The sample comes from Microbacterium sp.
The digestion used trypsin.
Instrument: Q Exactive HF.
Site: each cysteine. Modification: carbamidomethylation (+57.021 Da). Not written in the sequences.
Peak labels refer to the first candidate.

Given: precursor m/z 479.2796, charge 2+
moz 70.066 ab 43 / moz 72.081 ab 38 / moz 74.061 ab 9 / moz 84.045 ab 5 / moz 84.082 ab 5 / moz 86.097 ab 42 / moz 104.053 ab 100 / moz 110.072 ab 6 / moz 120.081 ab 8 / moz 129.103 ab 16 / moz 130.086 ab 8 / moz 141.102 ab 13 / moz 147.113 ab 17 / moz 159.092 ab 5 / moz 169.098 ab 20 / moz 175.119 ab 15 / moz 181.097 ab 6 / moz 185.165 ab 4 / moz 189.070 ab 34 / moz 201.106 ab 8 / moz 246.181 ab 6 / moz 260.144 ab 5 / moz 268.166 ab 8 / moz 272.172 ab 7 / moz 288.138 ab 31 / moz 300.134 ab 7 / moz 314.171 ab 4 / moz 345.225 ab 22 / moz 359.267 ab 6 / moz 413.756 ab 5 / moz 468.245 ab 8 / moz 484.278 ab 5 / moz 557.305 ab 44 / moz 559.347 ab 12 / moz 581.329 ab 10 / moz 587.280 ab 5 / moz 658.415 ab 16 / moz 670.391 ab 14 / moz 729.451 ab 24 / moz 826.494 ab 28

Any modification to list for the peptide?
Nope.

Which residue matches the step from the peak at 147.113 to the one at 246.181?
A residue mass of 99.068, that of valine (V), matches the observed gap of 99.068.

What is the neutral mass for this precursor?
Taking the proton mass 1.00728 off the m/z and then multiplying by 2 gives 956.545 Da.

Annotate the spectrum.
70.066,immonium P
72.081,immonium V
84.045,immonium E-H2O
84.082,immonium K-NH3
86.097,immonium L/I
104.053,immonium M
129.103,y1-H2O
130.086,y1-NH3
141.102,int(PA-CO)
147.113,y1
169.098,int(PA)
201.106,a2
246.181,y2
268.166,int(PAV)
300.134,b3
314.171,int(AEL)
359.267,y3
413.756,y8(2+)
468.245,int(PAVAE)
559.347,y5
581.329,int(PAVAEL)
658.415,y6
729.451,y7

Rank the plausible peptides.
{"MPAVAELVK": 0.90}

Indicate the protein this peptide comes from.
Chaperone protein DnaK (dnaK, A0A4Y3QNS4, Microbacterium testaceum), residues 322 to 330 (other genes whose proteins hold it: 2).

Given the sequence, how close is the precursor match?
Taking 479.2755 as the calculated m/z, the error equals +8.5 ppm.